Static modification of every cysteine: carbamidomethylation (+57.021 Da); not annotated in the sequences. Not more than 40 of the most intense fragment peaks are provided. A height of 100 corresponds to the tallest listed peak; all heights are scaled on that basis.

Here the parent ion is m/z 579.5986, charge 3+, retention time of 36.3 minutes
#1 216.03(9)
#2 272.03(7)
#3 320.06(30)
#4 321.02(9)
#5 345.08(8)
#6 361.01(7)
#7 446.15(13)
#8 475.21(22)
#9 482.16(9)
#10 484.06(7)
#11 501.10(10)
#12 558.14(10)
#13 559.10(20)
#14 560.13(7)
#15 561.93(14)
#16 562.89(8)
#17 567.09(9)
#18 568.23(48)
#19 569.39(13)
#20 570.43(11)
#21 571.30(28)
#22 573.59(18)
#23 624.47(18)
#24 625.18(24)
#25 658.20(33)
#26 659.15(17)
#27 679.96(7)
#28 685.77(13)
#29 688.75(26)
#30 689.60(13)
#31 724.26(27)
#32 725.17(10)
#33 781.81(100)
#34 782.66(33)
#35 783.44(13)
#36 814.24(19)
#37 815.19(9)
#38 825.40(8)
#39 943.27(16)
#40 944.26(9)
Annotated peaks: 475.21 -> y(7)²⁺; 568.23 -> y(8)²⁺; 625.18 -> y(9)²⁺; 688.75 -> y(10)²⁺; 724.26 -> y(11)²⁺; 825.40 -> y(13)²⁺; 361.01 -> b(4); 679.96 -> y(10)-H2O²⁺; 272.03 -> b(3)-H2O; 781.81 -> b(13)²⁺ or y(12)²⁺
Candidate peptides:
1. SSDAQIWYNHCTVR	99%
Cleavages seen: 6 of 13
Neutral mass: 1735.774 Da
Peptide ends: one end was not made by the enzyme
Order not fixed by the main ion series: S2-D3, Y8-R14

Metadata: The protease used was trypsin. Fragmentation = CID. MS2 resolution: low (0.5 m/z tolerance).